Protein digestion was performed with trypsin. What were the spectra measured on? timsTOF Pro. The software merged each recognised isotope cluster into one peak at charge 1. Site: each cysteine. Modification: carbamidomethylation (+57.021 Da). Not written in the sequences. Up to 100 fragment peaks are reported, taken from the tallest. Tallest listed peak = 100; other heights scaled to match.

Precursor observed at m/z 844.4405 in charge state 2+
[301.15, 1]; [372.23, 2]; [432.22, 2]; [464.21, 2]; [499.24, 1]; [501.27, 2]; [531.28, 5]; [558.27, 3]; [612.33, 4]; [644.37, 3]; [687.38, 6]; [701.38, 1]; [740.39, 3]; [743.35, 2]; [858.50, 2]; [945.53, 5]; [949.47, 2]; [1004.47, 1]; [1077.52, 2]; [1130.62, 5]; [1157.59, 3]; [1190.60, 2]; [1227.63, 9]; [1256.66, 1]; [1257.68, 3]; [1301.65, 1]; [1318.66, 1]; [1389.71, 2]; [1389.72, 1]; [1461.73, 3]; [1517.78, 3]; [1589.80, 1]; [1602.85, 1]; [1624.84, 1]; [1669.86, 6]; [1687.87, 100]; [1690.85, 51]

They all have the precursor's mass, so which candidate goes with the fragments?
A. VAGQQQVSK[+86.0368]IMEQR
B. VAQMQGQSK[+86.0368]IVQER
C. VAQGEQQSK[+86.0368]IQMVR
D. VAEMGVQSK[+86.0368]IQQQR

B.

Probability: 0.90
Marked peaks: y3 = 432.22, y4 = 531.28, b5 = 558.27, y5 = 644.37, b7 = 743.35, y6 = 858.50, y7 = 945.53, y9 = 1130.62, b10 = 1157.59, b11 = 1256.66, y11 = 1389.72, y12 = 1517.78, p = 1687.87